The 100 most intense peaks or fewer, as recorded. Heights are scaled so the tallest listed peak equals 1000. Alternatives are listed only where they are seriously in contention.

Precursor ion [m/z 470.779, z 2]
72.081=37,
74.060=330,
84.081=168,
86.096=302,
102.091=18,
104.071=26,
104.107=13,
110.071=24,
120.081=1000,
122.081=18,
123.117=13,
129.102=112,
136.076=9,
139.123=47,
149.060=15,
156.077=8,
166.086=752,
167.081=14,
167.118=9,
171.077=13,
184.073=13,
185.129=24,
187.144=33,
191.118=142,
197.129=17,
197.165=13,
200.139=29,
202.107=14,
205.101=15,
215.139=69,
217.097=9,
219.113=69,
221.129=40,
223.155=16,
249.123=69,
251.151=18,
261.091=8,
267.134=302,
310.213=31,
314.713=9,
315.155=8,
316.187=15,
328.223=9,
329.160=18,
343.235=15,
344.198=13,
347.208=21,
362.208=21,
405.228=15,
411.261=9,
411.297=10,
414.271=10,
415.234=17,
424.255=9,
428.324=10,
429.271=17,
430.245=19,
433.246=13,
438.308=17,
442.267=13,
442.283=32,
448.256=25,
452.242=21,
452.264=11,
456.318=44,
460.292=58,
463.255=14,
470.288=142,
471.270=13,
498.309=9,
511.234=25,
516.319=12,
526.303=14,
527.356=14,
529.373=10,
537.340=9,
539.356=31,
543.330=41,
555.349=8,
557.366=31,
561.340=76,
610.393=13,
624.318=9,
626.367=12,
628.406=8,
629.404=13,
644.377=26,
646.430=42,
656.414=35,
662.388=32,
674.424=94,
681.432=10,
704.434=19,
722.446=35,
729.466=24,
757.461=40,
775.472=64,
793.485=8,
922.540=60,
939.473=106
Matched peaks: imm(T) (74.060), imm(K-17) (84.081), imm(L/I) (86.096), imm(F) (120.081), y1 (166.086), int(LT-28) (187.144), a2 (191.118), int(LT-18) (197.129), int(AK) (200.139), int(LT) (215.139), b2 (219.113), y2-18 (249.123), y2 (267.134), int(LTL-18) (310.213), int(TLT) (316.187), int(LTL) (328.223), int(KLT) (343.235), b3 (347.208), y3-18 (362.208), int(AKLT) (414.271), int(LTLT) (429.271), b4-18 (442.283), int(KLTL) (456.318), b4 (460.292), y4-18 (463.255), b5-18 (543.330), b5 (561.340), a6 (646.430), b6-18 (656.414), b6 (674.424), y6-18 (704.434), y6 (722.446), b7-18 (757.461), b7 (775.472), y7 (793.485)
Proposed sequence: FAKLTLTF
Chance of being right: 0.99
Mods: none | Monoisotopic mass: 939.5430 Da | Explained intensity: 74% | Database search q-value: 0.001 | Protein: Protein diaphanous homolog 1 (DIAPH1, O60610) | Observed mass: 939.543 Da | Order taken from the database: none

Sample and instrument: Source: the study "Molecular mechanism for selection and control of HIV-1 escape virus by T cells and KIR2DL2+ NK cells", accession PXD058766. The study's record names Homo sapiens and Human immunodeficiency virus 1. Experimental condition: strain: CD4.221-C*12:02; material: B lymphoblastoid cells; treatment: HIV-1 NL4-3 PolV472A infection; genotype: virus Pol V472A mutant; time: 3 days post infection; extract: HLA class I peptides (W6/32 immunoprecipitation); fraction: even fraction pool. A protease was not used on the sample before the peptides were measured. Data were collected on Q Exactive HF.